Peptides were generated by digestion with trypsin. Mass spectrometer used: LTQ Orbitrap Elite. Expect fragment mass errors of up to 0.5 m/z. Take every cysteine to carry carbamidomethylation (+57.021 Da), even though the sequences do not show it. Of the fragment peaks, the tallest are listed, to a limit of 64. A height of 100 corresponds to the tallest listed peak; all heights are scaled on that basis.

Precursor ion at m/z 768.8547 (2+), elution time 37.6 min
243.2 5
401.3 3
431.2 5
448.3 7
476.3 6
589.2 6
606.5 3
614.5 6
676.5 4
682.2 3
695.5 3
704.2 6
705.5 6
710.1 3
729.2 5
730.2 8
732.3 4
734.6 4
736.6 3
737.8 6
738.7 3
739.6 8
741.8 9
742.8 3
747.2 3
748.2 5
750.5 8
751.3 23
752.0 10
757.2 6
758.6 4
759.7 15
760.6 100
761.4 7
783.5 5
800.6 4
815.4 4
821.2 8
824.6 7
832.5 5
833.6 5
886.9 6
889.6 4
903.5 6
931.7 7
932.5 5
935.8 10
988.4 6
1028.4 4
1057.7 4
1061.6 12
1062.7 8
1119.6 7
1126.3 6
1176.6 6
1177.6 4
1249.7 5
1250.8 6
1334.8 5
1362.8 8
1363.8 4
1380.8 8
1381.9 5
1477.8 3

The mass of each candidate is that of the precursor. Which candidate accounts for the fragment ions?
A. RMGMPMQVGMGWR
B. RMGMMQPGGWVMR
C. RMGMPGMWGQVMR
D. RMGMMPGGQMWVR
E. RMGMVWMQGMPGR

A

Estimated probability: 99%
Peak labels: 401.3 (y3-NH3), 448.3 (a4), 476.3 (b4), 606.5 (y5), 676.5 (a6), 705.5 (y6), 759.7 (p-H2O^2+), 832.5 (b7), 931.7 (b8), 932.5 (b8 isotope), 1061.6 (y9), 1062.7 (y9 isotope), 1119.6 (b10), 1176.6 (b11), 1177.6 (b11 isotope), 1249.7 (y11), 1362.8 (b12), 1380.8 (y12), 1381.9 (y12 isotope)